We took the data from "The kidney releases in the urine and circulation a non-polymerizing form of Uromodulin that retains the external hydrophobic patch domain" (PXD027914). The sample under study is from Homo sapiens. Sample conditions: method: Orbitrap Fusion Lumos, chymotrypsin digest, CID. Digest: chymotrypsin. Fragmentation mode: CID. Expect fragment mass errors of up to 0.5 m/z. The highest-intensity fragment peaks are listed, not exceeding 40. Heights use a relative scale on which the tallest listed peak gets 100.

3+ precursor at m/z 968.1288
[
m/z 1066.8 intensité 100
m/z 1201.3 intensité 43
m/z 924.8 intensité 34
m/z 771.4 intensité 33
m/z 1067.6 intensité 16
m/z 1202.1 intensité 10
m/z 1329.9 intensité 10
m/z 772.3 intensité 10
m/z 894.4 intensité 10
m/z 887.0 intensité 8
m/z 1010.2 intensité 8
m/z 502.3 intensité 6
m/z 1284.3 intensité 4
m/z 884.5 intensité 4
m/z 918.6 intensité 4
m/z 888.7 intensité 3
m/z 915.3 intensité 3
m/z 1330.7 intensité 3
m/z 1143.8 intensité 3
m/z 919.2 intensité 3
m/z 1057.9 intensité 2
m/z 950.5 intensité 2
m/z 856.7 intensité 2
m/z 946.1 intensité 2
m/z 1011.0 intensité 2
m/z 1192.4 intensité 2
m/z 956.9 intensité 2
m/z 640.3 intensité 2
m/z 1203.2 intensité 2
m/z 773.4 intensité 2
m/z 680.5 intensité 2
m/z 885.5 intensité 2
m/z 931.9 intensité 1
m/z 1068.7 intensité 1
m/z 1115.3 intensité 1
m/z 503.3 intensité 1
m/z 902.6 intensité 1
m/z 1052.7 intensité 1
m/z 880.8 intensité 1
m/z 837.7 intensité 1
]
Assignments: 771.4 (y7), 884.5 (y8 +L), 946.1 (b16^2), 1010.2 (b17^2 +Q), 1066.8 (b18^2 +L), 1143.8 (b20^2 +PG), 1201.3 (b21^2 +D), 1329.9 (b23^2 +PC(cam)), 887.0 (b23^3), 924.8 (b24^3 +I), 772.3 (y7 M+1), 885.5 (y8 M+1)
Assignment: TTETSIDREGLREC(cam)QNQLPGDPC(cam)IL (very likely)
Precursor mass error: +1.7 ppm
Intensity explained: 73%
Species: Homo sapiens
Observed mass: 2901.365 Da